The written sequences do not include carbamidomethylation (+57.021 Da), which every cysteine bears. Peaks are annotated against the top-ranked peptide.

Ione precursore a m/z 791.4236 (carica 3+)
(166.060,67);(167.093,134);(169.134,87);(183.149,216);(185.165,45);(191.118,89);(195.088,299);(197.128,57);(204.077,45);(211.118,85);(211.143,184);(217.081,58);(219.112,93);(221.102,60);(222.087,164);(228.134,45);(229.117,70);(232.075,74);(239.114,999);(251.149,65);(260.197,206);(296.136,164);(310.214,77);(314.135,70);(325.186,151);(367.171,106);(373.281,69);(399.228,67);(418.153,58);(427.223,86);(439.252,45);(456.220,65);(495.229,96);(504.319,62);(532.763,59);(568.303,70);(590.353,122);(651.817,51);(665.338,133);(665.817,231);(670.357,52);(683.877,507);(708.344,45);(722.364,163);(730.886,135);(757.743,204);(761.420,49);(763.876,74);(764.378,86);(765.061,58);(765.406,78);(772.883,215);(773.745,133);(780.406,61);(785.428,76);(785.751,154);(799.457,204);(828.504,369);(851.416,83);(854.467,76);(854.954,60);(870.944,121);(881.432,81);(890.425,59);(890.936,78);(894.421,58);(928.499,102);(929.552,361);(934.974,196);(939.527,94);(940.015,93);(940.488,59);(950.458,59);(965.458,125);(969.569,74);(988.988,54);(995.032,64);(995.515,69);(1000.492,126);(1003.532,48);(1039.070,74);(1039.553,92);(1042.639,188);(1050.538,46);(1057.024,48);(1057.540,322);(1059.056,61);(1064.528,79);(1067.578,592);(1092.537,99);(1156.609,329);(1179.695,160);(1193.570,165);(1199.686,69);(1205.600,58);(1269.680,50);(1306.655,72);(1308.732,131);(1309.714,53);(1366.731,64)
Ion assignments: 260.197 [y(2)] | 373.281 [y(3)] | 504.319 [y(4)] | 828.504 [y(7)] | 929.552 [y(8)] | 1042.639 [y(9)] | 1179.695 [y(10)] | 590.353 [y(10) 2+] | 1308.732 [y(11)] | 761.420 [y(13) 2+] | 854.467 [y(14) 2+] | 939.527 [y(16) 2+] | 1039.070 [y(18) 2+] | 1067.578 [y(19) 2+] | 757.743 [y(20) 3+] | 239.114 [b(2)] | 296.136 [b(3)] | 367.171 [b(4)] | 495.229 [b(5)] | 665.338 [b(7)] | 851.416 [b(8)] | 965.458 [b(9)] | 1064.528 [b(10)] | 532.763 [b(10) 2+] | 1193.570 [b(11)] | 665.817 [b(12) 2+] | 722.364 [b(13) 2+] | 772.883 [b(14) 2+] | 870.944 [b(16) 2+] | 934.974 [b(17) 2+] | 1000.492 [b(18) 2+] | 1057.024 [b(19) 2+] | 995.032 [y(17)-NH3 2+] | 1059.056 [y(19)-NH3 2+] | 221.102 [b(2)-H2O] | 763.876 [b(14)-H2O 2+] | 764.378 [b(14)-NH3 2+] | 211.118 [a(2)] | 785.428 [parent-H2O 3+] | 785.751 [parent-NH3 3+] | 167.093 [internal HG-CO] | 169.134 [internal PV-CO] | 195.088 [internal HG] | 197.128 [internal PV] | 228.134 [internal VQ] | 229.117 [internal VE] | 251.149 [internal HL] | 325.186 [internal PVQ]
Peptide call: THGAQGLWNVEHLTPVQMLLK (prob. 99%)
Modifications: none
Chemical formula: C107H170N30O29S
Precursor mass error: +0.8 ppm
Share of listed intensity explained: 60%
Bonds covered: 17 of 20
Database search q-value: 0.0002
Species: Psylliodes chrysocephalus
Measured neutral mass: 2371.249 Da
Residues whose order the peaks leave open: G6-L7, P15-V16, L20-K21

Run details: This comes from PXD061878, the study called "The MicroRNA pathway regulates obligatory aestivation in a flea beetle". Species sampled: Psylliodes chrysocephalus. Experimental condition: material: whole body, adult females (pool of 4). Digestion enzyme: trypsin. Instrument and fragmentation method: Q Exactive, HCD.